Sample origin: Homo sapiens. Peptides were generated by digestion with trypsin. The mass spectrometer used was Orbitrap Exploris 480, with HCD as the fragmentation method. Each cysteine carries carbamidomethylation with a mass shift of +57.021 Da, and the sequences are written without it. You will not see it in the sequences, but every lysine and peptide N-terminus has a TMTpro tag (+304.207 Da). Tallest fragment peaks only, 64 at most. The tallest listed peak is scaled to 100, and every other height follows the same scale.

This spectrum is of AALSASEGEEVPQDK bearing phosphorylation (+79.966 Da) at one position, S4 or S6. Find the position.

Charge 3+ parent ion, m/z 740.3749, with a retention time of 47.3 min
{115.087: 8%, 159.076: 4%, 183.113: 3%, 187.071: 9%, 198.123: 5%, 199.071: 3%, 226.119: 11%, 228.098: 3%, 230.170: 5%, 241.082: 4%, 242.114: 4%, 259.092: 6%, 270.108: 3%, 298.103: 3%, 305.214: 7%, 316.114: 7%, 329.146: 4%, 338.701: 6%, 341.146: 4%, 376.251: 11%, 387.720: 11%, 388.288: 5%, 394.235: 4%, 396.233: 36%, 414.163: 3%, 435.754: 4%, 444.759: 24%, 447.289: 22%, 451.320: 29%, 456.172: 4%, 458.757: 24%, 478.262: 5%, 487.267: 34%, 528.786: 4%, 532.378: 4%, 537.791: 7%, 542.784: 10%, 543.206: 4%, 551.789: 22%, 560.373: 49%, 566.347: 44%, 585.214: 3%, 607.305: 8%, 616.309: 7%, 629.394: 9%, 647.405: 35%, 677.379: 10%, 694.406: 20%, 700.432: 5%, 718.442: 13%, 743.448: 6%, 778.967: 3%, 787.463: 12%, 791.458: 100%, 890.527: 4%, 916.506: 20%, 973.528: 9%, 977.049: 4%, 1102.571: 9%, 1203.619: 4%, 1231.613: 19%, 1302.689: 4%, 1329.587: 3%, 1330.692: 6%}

The residue carrying it is S6: AALSAS(ph)EGEEVPQDK. Judged by b4 at 647.405 and b5 at 718.442, the fit is to S6 and not to S4.

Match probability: 0.99
Marked peaks: 791.458 (y4) | 560.373 (b3) | 566.347 (y2) | 396.233 (y4^2) | 647.405 (b4) | 451.320 (y1) | 447.289 (b2) | 694.406 (y3) | 916.506 (b7-98) | 1231.613 (b10-98) | 718.442 (b5) | 787.463 (b6-98) | 226.119 (internal PQ) | 376.251 (b1) | 387.720 (y4-17^2) | 677.379 (y3-17) | 1102.571 (b9-98) | 187.071 (internal EG) | 629.394 (b4-18) | 973.528 (b8-98) | 316.114 (internal EGE) | 305.214 (tag ion) | 338.701 (y3-18^2) | 259.092 (internal EE) | 1330.692 (b11-98) | 700.432 (b5-18) | 198.123 (internal PQ-28) | 341.146 (internal PQD) | 532.378 (a3) | 241.082 (internal EE-18) | 159.076 (internal SA) | 890.527 (y5) | 298.103 (internal EGE-18) | 1329.587 (b10)